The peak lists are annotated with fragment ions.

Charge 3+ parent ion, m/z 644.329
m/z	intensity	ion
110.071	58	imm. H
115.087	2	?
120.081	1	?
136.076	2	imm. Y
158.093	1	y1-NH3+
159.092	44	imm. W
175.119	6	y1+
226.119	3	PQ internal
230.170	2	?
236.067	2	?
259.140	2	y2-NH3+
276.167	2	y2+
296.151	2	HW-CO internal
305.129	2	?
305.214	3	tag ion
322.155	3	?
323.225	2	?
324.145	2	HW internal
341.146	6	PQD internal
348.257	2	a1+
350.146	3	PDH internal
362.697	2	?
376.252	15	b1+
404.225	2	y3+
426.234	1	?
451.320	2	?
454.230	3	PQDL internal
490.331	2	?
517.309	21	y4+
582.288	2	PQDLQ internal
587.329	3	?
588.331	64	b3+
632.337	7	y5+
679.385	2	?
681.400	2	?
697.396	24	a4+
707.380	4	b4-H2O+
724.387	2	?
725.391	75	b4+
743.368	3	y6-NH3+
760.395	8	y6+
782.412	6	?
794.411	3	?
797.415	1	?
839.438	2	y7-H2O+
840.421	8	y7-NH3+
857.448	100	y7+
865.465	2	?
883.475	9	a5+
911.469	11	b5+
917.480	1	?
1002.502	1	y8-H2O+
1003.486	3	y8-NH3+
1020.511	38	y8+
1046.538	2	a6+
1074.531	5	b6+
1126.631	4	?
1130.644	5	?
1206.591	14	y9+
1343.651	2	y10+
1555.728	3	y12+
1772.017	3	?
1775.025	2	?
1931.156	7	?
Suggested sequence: (+304.21)-APDHWYPQDLQTR - 0.99
PTMs: a TMTpro tag on the N-terminus | Share of listed intensity explained: 90% | Cleavages seen: 11 of 12 | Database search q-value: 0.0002 | Measured neutral mass: 1929.965 Da

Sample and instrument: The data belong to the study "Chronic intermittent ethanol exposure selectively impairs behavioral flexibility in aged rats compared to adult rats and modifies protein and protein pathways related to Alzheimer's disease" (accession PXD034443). Organism: Rattus norvegicus. Cleavage enzyme: trypsin. Acquisition was done on Q Exactive HF.